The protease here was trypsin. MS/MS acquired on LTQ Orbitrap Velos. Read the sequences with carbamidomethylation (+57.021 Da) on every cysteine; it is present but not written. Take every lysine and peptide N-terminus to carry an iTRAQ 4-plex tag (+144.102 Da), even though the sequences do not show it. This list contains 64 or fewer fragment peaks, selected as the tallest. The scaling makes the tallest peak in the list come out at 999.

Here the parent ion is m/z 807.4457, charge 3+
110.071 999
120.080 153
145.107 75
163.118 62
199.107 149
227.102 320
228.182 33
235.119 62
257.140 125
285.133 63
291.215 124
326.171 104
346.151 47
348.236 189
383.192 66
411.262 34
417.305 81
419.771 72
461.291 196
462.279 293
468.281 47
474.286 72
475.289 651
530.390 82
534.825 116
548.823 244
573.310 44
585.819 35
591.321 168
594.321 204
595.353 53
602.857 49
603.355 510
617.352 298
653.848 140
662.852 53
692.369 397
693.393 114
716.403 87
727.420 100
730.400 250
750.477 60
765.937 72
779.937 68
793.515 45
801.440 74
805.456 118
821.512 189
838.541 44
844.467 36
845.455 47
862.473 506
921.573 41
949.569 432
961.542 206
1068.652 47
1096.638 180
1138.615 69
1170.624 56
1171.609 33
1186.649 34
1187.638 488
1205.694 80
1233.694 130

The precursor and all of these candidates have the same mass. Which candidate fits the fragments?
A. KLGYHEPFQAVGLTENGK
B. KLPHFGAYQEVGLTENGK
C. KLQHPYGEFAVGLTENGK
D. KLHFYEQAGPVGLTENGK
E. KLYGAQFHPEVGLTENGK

Option E, KLYGAQFHPEVGLTENGK. Looking at matched b and y ions, we get 13 for A, 12 for B, 12 for C, 13 for D and 24 for E.

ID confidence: 99%
Explained peaks: imm. H (110.07), imm. F (120.08), whole tag (145.11), internal PE-CO (199.11), internal PE (227.10), internal HP (235.12), internal FH-CO (257.14), internal FH (285.13), y(1) (291.22), internal PEV (326.17), y(2) (348.24), internal PEVG (383.19), b(5)(2+) (411.26), b(1) (417.31), y(3) (462.28), b(6)(2+) (475.29), b(2) (530.39), b(7)(2+) (548.82), y(4)-H2O (573.31), y(4) (591.32), y(10)(2+) (594.32), b(8)(2+) (617.35), y(11)-H2O(2+) (653.85), y(11)(2+) (662.85), y(5) (692.37), b(10)(2+) (730.40), b(4) (750.48), b(11)(2+) (779.94), a(5) (793.52), prec-H2O(3+) (801.44), y(6) (805.46), b(5) (821.51), y(7)-H2O (844.47), y(7)-NH3 (845.46), y(7) (862.47), a(6) (921.57), b(6) (949.57), y(8) (961.54), a(7) (1068.65), b(7) (1096.64), y(10) (1187.64), a(8) (1205.69), b(8) (1233.69)